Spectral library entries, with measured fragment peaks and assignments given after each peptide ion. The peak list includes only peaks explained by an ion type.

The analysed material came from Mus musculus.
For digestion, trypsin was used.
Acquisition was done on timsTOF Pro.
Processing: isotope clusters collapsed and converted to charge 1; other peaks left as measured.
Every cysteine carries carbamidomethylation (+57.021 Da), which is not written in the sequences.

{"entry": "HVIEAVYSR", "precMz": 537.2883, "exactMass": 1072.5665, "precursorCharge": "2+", "peakList": [[209.137, 4, "a(2)"], [237.133, 6, "b(2)"], [314.169, 2, "internal IEA"], [332.206, 5, "b(3)-H2O"], [350.214, 6, "b(3)"], [425.212, 5, "y(3)"], [524.283, 6, "y(4)"], [550.302, 2, "b(5)"], [595.316, 28, "y(5)"], [706.351, 1, "y(6)-H2O"], [707.333, 1, "y(6)-NH3"], [724.361, 27, "y(6)"], [820.421, 2, "y(7)-NH3"], [837.445, 100, "y(7)"], [918.491, 1, "y(8)-H2O"], [936.512, 40, "y(8)"], [1073.572, 26, "precursor"]]}
Reliability: 99%

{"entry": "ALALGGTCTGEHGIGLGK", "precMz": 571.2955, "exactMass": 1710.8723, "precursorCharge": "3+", "peakList": [[256.165, 9, "b(3)"], [317.217, 2, "y(3)"], [374.237, 18, "y(4)"], [487.325, 5, "y(5)"], [544.341, 22, "y(6)"], [606.298, 7, "y(12)-H2O^2+"], [681.404, 23, "y(7)"], [810.450, 6, "y(8)"], [849.453, 4, "y(9)-H2O"], [867.469, 27, "y(9)"], [950.502, 2, "y(10)-H2O"], [968.516, 32, "y(10)"], [1128.542, 23, "y(11)"], [1229.591, 20, "y(12)"], [1286.618, 21, "y(13)"], [1325.622, 23, "y(14)-H2O"], [1343.636, 100, "y(14)"], [1438.714, 10, "y(15)-H2O"], [1456.722, 30, "y(15)"], [1510.752, 4, "y(16)-NH3"], [1527.762, 29, "y(16)"]]}
Reliability: 99%